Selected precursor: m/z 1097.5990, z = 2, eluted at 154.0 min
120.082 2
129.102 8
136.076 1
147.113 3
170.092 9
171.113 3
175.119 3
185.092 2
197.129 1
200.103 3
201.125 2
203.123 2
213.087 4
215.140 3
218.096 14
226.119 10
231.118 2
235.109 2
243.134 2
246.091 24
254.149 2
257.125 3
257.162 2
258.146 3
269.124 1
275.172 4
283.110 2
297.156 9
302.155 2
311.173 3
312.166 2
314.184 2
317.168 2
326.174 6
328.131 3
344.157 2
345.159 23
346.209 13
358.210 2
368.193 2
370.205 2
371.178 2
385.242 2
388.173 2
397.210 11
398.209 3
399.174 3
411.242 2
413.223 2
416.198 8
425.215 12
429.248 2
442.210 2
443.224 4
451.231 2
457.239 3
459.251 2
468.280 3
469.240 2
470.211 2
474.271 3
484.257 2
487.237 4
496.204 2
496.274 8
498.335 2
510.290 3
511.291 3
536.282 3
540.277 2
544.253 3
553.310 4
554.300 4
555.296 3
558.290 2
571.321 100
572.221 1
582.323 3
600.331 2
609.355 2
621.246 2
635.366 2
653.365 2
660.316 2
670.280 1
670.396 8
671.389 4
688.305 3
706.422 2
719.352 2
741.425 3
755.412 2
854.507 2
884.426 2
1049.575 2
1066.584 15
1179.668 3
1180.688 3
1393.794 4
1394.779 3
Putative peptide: NMVAAGSGITLLPDLAVPQAQK
Conf.: secure, 99%
Modifications: none
Error: +0.3 ppm
Matched intensity: 74%
Bonds covered: 17 of 21
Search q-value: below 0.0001
From protein: Hydrogen peroxide-inducible genes activator (LysR-family transcriptional regulator) (oxyR, B4F1H0)
Location: 229-250
Organism: Proteus mirabilis
Precursor neutral mass: 2193.183 Da
Order taken from the database: N1-M2, S7-G8, T10-L11, P13-D14
Assigned peaks: y1-H2O at 129.102, y1 at 147.113, VA internal at 171.113, PD-CO internal at 185.092, VP internal at 197.129, QA internal at 200.103, MV-CO internal at 203.123, PD internal at 213.087, IT internal at 215.140, a2 at 218.096, PQ internal at 226.119, MV internal at 231.118, b2 at 246.091, y2-H2O at 257.162, y2-NH3 at 258.146, y2 at 275.172, PQA internal at 297.156, MVA internal at 302.155, a3 at 317.168, LPD internal at 326.174, b3-NH3 at 328.131, b3 at 345.159, y3 at 346.209, GITL internal at 385.242, PDLA internal at 397.210, b4-NH3 at 399.174, b4 at 416.198, PQAQ internal at 425.215, y4-NH3 at 457.239, b5-NH3 at 470.211, y4 at 474.271, b5 at 487.237, PDLAV internal at 496.274, b6 at 544.253, y5-NH3 at 554.300, y5 at 571.321, y6-NH3 at 653.365, a8 at 660.316, y6 at 670.396, b8 at 688.305, y7 at 741.425, y8 at 854.507, b10-H2O at 884.426, y10-NH3 at 1049.575, y10 at 1066.584, y11 at 1179.668, y13 at 1393.794

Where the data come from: Species in the dataset: Candida albicans and Proteus mirabilis HI4320. Recorded for this sample: strain: HI4320; medium: KBM cell culture medium; treatment: none (unconditioned medium); time: 5 h. Digestion of the proteins employed trypsin. Instrument: Q Exactive HF.